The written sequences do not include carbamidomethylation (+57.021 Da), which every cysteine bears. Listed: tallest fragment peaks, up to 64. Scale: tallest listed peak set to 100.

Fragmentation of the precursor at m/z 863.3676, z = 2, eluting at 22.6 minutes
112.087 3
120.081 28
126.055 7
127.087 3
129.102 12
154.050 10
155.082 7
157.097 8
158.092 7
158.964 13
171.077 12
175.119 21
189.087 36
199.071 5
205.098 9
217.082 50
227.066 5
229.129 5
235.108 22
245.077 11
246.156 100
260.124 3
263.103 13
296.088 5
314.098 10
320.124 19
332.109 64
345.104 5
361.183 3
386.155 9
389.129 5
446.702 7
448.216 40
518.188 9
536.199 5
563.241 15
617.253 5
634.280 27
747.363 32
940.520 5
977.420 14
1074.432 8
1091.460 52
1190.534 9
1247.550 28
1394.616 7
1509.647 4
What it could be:
#1 SEDFGVNDDLADSDAR	0.99
Modifications: none | Formula: C69H104N20O32 | Precursor error: +4.7 ppm | Share of listed intensity explained: 90% | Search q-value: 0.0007
Ion assignments:
112.087 3 Imm-R-NH3
120.081 28 Imm-F
126.055 7 ?
127.087 3 ?
129.102 12 GV-CO internal
154.050 10 ?
155.082 7 ?
157.097 8 GV internal
158.092 7 y(1)-NH3
158.964 13 ?
171.077 12 ?
175.119 21 y(1)
189.087 36 a(2)
199.071 5 b(2)-H2O
205.098 9 FG internal
217.082 50 b(2)
227.066 5 ED-H2O internal
229.129 5 y(2)-NH3
235.108 22 DF-CO internal
245.077 11 ED internal
246.156 100 y(2)
260.124 3 ?
263.103 13 DF internal
296.088 5 ?
314.098 10 b(3)-H2O
320.124 19 DFG internal
332.109 64 b(3)
345.104 5 NDD internal
361.183 3 y(3)
386.155 9 ?
389.129 5 ADSD internal
446.702 7 ?
448.216 40 y(4)
518.188 9 b(5)-H2O
536.199 5 b(5)
563.241 15 y(5)
617.253 5 b(6)-H2O
634.280 27 y(6)
747.363 32 y(7)
940.520 5 ?
977.420 14 y(9)
1074.432 8 b(10)-H2O
1091.460 52 y(10)
1190.534 9 y(11)
1247.550 28 y(12)
1394.616 7 y(13)
1509.647 4 y(14)

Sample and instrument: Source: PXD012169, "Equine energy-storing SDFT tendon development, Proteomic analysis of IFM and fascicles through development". The sample originates from Equus caballus. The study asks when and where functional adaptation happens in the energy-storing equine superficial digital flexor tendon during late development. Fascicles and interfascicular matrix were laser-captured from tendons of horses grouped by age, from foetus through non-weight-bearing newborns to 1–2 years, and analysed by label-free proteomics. The sample: material: superficial digital flexor tendon interfascicular matrix; time: 1-2 years. enzyme=trypsin. Data were collected on Q Exactive.